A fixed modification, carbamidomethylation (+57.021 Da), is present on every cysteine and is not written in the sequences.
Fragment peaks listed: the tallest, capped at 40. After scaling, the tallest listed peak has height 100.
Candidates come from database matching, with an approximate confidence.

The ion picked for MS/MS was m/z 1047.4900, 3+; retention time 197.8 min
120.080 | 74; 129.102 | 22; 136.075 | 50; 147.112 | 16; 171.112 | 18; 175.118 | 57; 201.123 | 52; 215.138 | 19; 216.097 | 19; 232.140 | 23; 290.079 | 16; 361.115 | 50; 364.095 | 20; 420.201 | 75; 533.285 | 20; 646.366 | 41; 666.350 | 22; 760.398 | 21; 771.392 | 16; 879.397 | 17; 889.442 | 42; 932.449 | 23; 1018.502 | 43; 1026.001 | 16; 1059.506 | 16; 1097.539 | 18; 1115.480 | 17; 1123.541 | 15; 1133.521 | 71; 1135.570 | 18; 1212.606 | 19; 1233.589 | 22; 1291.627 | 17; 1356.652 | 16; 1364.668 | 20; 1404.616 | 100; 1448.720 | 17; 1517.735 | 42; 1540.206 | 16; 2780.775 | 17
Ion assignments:
  175.118 y1
  232.140 y2
  420.201 y4
  533.285 y5
  646.366 y6
  889.442 y9
  1018.502 y10
  1133.521 y11
  1404.616 y14
  1517.735 y15
  932.449 y28^3+
  216.097 b2
  171.112 internal GL
  201.123 internal SL
  120.080 immonium F
Rank 1: NTESLFEELSSAGSGLIGDVDEGADLLGMGR at M+1
Reliability: 90%
Modified residues: none
Bond coverage: 12 of 30
Protein: C-Jun-amino-terminal kinase-interacting protein 4 (SPAG9, O60271)
Taxon: Homo sapiens
Precursor neutral mass: 3139.448 Da (M+1 peak)

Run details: Source species: Homo sapiens. Experimental condition: run type: fraction series; strain: HEK293; material: cells; dose: 1 mg peptide; fraction: 01. Proteins were digested with trypsin. The method of fragmentation was HCD.